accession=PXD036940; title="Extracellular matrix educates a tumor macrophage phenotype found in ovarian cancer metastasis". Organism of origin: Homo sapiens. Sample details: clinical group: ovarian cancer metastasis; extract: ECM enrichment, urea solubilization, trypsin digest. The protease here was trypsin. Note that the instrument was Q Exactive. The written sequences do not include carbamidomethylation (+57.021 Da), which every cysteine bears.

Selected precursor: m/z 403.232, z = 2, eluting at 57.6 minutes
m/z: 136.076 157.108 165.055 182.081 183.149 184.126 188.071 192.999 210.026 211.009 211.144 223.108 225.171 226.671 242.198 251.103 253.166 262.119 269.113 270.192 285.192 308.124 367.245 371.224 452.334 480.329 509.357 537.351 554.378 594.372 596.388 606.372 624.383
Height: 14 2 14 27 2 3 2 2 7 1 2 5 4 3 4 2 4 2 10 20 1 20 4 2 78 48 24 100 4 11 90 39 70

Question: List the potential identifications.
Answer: RLPIGSY (confidence 99%)

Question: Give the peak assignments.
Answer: 136.076 (Y immonium) | 182.081 (y1) | 183.149 (internal-LP-CO) | 211.144 (internal-LP) | 242.198 (a2) | 251.103 (y2-H2O) | 253.166 (b2-NH3) | 269.113 (y2) | 270.192 (b2) | 308.124 (y3-H2O) | 367.245 (b3) | 452.334 (a4) | 480.329 (b4) | 509.357 (a5) | 537.351 (b5) | 596.388 (a6) | 606.372 (b6-H2O) | 624.383 (b6)